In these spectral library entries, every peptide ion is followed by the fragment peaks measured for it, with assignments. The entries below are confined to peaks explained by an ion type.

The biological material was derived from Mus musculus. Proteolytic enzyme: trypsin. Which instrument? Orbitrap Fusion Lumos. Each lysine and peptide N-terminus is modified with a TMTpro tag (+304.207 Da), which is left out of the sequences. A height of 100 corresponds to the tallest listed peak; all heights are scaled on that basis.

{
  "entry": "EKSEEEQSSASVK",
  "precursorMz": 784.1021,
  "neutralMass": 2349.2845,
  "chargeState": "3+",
  "mz": [305.213, 434.256, 451.318, 550.387, 637.416, 670.860, 708.453, 734.892, 795.482, 1555.822],
  "intensity": [65, 24, 100, 15, 33, 32, 19, 21, 15, 24],
  "annotation": ["cleaved tag", "b1", "y1", "y2", "y3", "b6²⁺", "y4", "b7²⁺", "y5", "b8"]
}
Probability: 0.99

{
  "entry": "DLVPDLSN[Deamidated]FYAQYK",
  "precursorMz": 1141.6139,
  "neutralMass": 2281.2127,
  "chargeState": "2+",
  "mz": [305.214, 326.169, 413.202, 420.241, 451.318, 505.329, 533.324, 604.398, 614.382, 632.393, 725.414, 742.441, 813.476, 844.472, 957.552, 976.533, 1044.589, 1123.608, 1159.616, 1238.634, 1325.669, 1650.822],
  "intensity": [8, 6, 6, 66, 25, 9, 69, 22, 26, 100, 5, 18, 16, 21, 7, 8, 5, 30, 12, 11, 5, 10],
  "annotation": ["cleaved tag", "internal-PDL", "internal-PDLS", "b1", "y1", "a2", "b2", "a3", "y2", "b3", "y3-NH3", "y3", "y4", "b5", "b6", "y5", "b7", "y6", "b8", "y7", "y8", "y11"]
}
Probability: 0.99

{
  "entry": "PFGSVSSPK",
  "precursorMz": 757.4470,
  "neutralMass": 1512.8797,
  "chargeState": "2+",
  "mz": [305.214, 451.319, 521.341, 548.372, 549.334, 606.354, 635.404, 693.389, 722.435, 764.457, 792.456, 821.506, 879.488, 948.512, 965.557, 966.523],
  "intensity": [75, 100, 9, 69, 13, 10, 13, 25, 24, 10, 19, 10, 18, 15, 9, 22],
  "annotation": ["cleaved tag", "y1", "a2", "y2", "b2", "b3", "y3", "b4", "y4", "a5", "b5", "y5", "b6", "b7-H2O", "y7", "b7"]
}
Probability: 0.99

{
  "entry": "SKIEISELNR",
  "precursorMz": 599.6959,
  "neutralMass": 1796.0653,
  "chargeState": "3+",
  "mz": [175.118, 305.214, 402.245, 618.319, 731.406, 860.446, 973.534, 1066.673, 1179.757, 1395.831],
  "intensity": [81, 100, 72, 41, 57, 43, 35, 74, 34, 95],
  "annotation": ["y1", "cleaved tag", "y3", "y5", "y6", "y7", "y8", "b4", "b5", "b7"]
}
Probability: 0.99